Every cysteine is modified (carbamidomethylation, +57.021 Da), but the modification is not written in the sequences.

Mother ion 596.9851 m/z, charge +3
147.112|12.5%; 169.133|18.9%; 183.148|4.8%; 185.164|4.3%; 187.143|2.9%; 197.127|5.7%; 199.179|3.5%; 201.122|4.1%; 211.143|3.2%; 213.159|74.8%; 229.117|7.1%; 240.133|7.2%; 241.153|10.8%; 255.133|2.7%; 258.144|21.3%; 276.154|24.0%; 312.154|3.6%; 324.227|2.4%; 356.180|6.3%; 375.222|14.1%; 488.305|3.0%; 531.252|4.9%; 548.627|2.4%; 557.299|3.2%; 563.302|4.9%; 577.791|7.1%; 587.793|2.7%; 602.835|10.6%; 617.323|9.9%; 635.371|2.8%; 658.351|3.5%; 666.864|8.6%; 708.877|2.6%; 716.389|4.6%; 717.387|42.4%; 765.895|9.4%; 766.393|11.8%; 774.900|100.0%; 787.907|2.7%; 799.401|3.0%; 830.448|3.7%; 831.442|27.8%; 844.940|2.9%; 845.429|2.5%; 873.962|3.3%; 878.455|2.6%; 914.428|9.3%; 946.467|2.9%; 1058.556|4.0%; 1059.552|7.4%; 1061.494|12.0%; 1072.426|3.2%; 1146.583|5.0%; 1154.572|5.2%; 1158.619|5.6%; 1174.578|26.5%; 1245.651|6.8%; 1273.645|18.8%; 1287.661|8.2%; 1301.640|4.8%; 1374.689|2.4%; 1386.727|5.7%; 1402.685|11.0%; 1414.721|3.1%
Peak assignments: 147.112 [y1]; 201.122 [LD-CO internal]; 213.159 [a2]; 229.117 [LD internal]; 241.153 [b2]; 258.144 [y2-H2O]; 276.154 [y2]; 356.180 [b3]; 375.222 [y3]; 488.305 [y4]; 577.791 [b10(2+)]; 602.835 [y10(2+)]; 635.371 [y5]; 658.351 [y11-NH3(2+)]; 666.864 [y11(2+)]; 708.877 [y12-NH3(2+)]; 717.387 [y12(2+)]; 765.895 [y13-H2O(2+)]; 766.393 [y13-NH3(2+)]; 774.900 [y13(2+)]; 831.442 [y14(2+)]; 878.455 [y7]; 1154.572 [b10]; 1273.645 [a11]; 1301.640 [b11]; 1386.727 [a12]; 1414.721 [b12]
Match: [+26.0157]-TLDTQGLRNEFLVEK (fairly high, 85%)
Monoisotopic mass: 1787.9418 Da
Precursor mass error: -4.6 ppm
Matched intensity: 68%
Measured neutral mass: 1787.933 Da

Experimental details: Protein cleavage by trypsin. Fragmentation by HCD; spectra measured on Orbitrap Fusion Lumos.